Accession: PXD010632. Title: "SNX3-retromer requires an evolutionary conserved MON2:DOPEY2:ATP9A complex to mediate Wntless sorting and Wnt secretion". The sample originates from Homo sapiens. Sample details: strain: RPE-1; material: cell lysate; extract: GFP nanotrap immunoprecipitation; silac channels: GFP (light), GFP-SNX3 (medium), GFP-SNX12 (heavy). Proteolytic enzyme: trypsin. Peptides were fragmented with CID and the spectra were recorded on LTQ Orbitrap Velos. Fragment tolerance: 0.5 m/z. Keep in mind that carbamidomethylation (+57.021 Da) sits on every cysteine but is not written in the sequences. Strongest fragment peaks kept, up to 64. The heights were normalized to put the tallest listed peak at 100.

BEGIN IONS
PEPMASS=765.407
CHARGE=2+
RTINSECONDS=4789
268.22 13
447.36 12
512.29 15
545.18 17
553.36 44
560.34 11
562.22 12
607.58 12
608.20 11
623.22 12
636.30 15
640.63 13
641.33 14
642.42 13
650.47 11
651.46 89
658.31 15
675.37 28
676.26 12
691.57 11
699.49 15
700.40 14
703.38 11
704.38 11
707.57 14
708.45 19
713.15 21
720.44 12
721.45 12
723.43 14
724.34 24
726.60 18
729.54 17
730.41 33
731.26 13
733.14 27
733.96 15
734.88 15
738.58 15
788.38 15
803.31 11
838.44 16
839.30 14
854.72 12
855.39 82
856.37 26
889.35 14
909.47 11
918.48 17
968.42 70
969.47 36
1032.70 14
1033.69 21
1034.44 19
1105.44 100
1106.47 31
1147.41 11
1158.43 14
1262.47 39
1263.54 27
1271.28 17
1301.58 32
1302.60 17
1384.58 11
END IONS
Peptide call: NNPVHLITEEDLK(+8.01) (prob. 99%)
Explained intensity: 58% | Bonds covered: 10 of 12 | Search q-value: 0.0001 | Measured neutral mass: 1528.799 Da | Order not fixed by the main ion series: P3-V4, L12-K13
What each peak is: {"y2": 268.22, "y4": 512.29, "b5-NH3": 545.18, "y9^2": 553.36, "b5": 562.22, "y5-H2O": 623.22, "y5": 641.33, "y11^2": 651.46, "b6-NH3": 658.31, "b6": 675.37, "b6 iso1": 676.26, "y12^2": 708.45, "b7": 788.38, "y7": 855.39, "y7 iso1": 856.37, "b8": 889.35, "y8": 968.42, "y8 iso1": 969.47, "y9": 1105.44, "y9 iso1": 1106.47, "b10": 1147.41, "b11": 1262.47, "b11 iso1": 1263.54, "y11": 1301.58, "y11 iso1": 1302.60}